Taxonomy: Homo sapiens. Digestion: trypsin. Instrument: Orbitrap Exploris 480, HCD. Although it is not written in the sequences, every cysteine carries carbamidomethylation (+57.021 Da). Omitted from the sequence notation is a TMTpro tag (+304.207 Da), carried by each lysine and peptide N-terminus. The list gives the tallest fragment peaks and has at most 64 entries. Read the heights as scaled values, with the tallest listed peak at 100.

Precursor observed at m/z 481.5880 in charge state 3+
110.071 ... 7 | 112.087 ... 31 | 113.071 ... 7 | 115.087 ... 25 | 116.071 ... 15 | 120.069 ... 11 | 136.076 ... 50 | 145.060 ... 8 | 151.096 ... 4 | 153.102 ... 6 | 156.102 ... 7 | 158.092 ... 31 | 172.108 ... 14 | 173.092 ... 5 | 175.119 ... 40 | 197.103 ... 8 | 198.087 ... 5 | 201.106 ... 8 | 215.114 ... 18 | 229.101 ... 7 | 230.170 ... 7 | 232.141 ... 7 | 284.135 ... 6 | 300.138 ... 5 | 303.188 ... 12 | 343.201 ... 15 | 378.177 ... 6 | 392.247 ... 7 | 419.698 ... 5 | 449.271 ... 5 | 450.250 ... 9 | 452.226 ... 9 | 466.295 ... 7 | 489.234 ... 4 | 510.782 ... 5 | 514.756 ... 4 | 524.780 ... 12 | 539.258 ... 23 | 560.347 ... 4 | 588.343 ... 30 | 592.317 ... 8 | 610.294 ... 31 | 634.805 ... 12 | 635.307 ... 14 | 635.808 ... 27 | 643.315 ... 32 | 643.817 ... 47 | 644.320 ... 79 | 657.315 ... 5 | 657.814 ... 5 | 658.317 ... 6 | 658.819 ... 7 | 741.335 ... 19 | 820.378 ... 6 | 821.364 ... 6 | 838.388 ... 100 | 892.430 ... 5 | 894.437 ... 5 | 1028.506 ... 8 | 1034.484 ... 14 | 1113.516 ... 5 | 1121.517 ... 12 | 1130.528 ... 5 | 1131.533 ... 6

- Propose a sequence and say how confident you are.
  * SGRPMASGYGR	0.99

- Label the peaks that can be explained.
  175.119,y1
232.141,y2
452.226,y4
539.258,y5
610.294,y6
741.335,y7
838.388,y8
419.698,y8^2
392.247,b1
449.271,b2
303.188,b3^2
524.780,b8^2
158.092,y1-17
215.114,y2-17
378.177,y3-17
820.378,y8-18
821.364,y8-17
489.234,y9-17^2
1034.484,y10-17
588.343,b3-17
343.201,b4-17^2
145.060,internal-SG
201.106,internal-PM-28
229.101,internal-PM
300.138,internal-PMA
112.087,imm R-17
136.076,imm Y

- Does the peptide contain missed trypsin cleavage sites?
  No.